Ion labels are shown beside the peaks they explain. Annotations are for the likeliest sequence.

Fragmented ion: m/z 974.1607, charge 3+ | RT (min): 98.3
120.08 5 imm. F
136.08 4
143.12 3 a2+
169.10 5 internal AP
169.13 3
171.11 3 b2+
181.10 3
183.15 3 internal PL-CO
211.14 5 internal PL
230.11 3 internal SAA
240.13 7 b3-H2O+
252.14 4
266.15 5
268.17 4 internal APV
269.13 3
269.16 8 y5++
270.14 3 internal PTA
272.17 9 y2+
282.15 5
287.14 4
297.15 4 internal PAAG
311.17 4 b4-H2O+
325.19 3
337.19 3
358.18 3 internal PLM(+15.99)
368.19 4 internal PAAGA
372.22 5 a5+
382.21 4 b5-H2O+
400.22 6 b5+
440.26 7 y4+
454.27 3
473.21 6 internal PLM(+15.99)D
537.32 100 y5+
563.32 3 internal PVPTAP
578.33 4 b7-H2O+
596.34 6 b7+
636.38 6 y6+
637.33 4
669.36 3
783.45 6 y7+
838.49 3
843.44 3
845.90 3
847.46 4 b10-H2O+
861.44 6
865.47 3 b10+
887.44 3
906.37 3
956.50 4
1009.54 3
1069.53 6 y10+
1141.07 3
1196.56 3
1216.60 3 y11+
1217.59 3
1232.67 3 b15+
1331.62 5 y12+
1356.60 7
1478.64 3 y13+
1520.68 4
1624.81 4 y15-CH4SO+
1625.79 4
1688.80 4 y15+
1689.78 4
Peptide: GLSAAPVPTAPAAGAPLM(+15.99)DFGNDFVPPAPR
Posterior probability: 0.90
Mods: oxidation on M18
Monoisotopic mass: 2919.4589 Da
Precursor error: +0.5 ppm
Matched intensity: 72%
Bonds covered: 14 of 29
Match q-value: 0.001
Measured neutral mass: 2919.460 Da

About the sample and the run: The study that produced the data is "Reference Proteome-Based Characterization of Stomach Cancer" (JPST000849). The sample was taken from Homo sapiens. Quantitative proteomic characterization of stomach (gastric) cancer cell lines using a SILAC-labelled reference proteome as an internal standard. Several gastric cancer cell lines (SNU-1, SNU-5, SNU-16, MKN-45, MKN-74) were analysed with replicates and peptide fractionation. Conditions of this sample: strain: MKN-45; material: cells; health: stomach cancer; fraction: fraction 7. Digestion protease: trypsin. Instrument: Q Exactive; fragmentation: HCD.